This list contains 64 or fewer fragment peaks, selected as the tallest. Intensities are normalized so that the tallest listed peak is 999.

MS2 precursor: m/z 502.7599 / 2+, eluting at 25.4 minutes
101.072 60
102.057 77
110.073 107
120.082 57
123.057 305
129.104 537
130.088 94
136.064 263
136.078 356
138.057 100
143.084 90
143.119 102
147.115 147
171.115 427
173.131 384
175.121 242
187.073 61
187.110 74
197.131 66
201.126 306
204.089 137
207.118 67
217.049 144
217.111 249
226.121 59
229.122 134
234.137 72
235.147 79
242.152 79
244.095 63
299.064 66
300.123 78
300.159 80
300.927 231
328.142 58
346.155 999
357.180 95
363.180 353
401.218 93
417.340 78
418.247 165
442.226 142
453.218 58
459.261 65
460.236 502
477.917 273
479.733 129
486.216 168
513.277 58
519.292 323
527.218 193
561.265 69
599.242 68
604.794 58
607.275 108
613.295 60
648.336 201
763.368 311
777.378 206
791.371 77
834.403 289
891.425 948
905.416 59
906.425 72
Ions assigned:
175.12 y1+
418.25 y4+
519.29 y5+
648.34 y6+
763.37 y7+
834.40 y8+
891.43 y9+
171.12 b2+
242.15 b3+
357.18 b4+
486.22 b5+
401.22 y4-NH3+
143.12 a2+
244.10 int. GAD
102.06 immonium E
Possible sequences:
* IGADETATAR 0.99
Error: +11.7 ppm; Matched intensity: 31%; Backbone bonds with an ion: 7 of 9; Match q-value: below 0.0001; Taxon: Leuconostoc gelidum; Order taken from the database: A7-A9

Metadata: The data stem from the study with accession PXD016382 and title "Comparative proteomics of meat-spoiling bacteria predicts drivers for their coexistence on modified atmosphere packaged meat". Conditions of this sample: material: bacterial cells; medium: meat simulation medium; time: exponential growth phase. Proteins were digested with trypsin. Acquired on Q Exactive HF-X with HCD.